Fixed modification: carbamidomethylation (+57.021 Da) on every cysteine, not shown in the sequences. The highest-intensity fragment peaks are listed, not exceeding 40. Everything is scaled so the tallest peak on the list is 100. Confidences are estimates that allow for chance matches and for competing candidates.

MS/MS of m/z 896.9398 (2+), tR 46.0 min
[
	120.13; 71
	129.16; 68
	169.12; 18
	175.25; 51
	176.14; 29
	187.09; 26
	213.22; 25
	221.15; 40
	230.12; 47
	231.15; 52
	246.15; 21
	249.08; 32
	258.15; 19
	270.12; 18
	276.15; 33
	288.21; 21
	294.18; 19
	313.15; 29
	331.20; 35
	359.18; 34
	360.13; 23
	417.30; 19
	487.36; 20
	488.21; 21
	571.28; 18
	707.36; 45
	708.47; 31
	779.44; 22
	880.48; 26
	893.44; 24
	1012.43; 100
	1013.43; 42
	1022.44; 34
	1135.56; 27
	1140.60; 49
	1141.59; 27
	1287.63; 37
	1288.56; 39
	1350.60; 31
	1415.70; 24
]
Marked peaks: 175.25 = y1 | 246.15 = y2 | 359.18 = y3 | 487.36 = y4 | 707.36 = y6 | 1012.43 = y8 | 1140.60 = y9 | 571.28 = y9^2 | 1287.63 = y10 | 1415.70 = y12 | 249.08 = b2 | 880.48 = y7-NH3 | 231.15 = b2-H2O | 488.21 = b5-H2O | 1288.56 = b11-H2O | 221.15 = a2 | 1013.43 = y8 M+1 | 1141.59 = y9 M+1
Matches:
* FTEGAFKDW(kyn)GYQLAR	favoured, 75%

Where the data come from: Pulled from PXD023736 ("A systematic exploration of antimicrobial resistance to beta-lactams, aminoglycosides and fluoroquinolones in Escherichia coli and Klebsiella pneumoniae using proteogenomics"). Source organism: Escherichia coli. The sample: material: cell pellet; medium: Mueller-Hinton II broth; time: overnight culture. Protein digestion was performed with trypsin. Spectra were recorded on Orbitrap Fusion Lumos using HCD fragmentation. Fragments were measured at unit resolution, so match them within 0.5 m/z.